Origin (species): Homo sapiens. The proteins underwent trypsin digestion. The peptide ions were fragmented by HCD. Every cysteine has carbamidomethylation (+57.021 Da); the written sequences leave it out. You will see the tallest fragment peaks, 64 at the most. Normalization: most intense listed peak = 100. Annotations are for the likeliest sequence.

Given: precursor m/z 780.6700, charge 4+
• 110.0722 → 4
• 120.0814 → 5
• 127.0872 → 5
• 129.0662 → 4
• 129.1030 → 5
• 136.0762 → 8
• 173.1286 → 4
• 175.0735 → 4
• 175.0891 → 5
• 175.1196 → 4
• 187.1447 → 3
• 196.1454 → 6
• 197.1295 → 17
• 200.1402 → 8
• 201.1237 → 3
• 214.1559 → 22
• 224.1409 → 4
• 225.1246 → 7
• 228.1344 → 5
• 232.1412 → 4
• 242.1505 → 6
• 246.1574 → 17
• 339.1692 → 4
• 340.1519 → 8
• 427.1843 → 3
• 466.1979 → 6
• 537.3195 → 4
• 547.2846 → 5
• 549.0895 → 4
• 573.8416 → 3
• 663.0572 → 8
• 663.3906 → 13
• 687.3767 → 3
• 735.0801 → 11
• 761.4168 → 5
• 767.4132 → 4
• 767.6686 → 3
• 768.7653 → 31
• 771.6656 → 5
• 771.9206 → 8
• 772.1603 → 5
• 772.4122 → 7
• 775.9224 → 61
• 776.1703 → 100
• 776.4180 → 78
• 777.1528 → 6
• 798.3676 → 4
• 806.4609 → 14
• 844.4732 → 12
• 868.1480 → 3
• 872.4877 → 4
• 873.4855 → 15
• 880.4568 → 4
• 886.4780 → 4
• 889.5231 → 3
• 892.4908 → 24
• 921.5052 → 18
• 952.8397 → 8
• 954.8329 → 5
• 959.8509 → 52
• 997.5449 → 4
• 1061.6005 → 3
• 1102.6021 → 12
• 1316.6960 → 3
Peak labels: y1 +R 175.1196 | y2 +A 246.1574 | y16+++ 663.0572 | y18+++ +TD 735.0801 | y19+++ +T 768.7653 | y20+++ +L 806.4609 | y21+++ +N 844.4732 | y22+++ +S 873.4855 | y23+++ +G 892.4908 | y24+++ +S 921.5052 | y25+++ +D 959.8509 | y26+++ +I 997.5449 | b2 +QI 242.1505 | y14-NH3++ 872.4877 | b2-H2O 224.1409 | b2-NH3 225.1246 | b3-H2O 339.1692 | b3-NH3 340.1519 | b4-NH3 427.1843 | b8-NH3 798.3676 | a2 214.1559 | p-H2O++++ 775.9224 | p-NH3++++ 776.1703 | internal NL-CO 200.1402 | internal NL 228.1344 | Imm-Y 136.0762 | y16+++ isotope 663.3906 | p-NH3++++ isotope 776.4180
Top candidate: QIDSGSNLTTDLIVQRIITNRLEYEAR as its M+1 isotope
Conf.: 75%
Other contenders: QIDSGSNLTTDLIVQRIITN[+0.9840]RLEYEAR, 5%